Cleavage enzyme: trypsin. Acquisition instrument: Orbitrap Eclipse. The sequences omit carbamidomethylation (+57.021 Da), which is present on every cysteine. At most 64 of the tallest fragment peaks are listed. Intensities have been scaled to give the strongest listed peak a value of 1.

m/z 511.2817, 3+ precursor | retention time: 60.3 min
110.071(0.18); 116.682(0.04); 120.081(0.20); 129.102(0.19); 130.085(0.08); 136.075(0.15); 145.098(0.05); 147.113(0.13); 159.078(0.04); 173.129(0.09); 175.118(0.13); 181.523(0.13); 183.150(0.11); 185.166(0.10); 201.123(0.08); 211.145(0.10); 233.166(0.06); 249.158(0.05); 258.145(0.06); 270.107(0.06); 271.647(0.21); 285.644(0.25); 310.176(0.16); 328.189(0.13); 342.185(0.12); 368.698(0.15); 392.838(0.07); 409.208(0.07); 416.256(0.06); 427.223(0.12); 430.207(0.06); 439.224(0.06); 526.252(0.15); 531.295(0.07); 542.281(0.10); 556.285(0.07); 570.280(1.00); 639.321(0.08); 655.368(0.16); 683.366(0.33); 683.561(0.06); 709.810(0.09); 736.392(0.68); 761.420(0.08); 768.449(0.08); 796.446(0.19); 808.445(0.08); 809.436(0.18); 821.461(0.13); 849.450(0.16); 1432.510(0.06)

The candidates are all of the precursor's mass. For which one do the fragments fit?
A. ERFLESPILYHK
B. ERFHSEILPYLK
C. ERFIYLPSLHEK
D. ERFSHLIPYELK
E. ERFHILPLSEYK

(E)
Matches among the b and y ions: 1 for A, 3 for B, 1 for C, 1 for D and 11 for E.

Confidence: 99%
Interpreted peaks: imm. H 110.071 | imm. F 120.081 | y1-18 129.102 | y1-17 130.085 | imm. Y 136.075 | y1 147.113 | int(LS-28) 173.129 | int(LP-28) 183.150 | int(LS) 201.123 | int(LP) 211.145 | b4^2 285.644 | y2 310.176 | b5^2 342.185 | y6^2 368.698 | int(PLSE) 427.223 | y3 439.224 | y4 526.252 | a4 542.281 | b4 570.280 | a5 655.368 | b5 683.366 | y6 736.392 | a6 768.449 | b6 796.446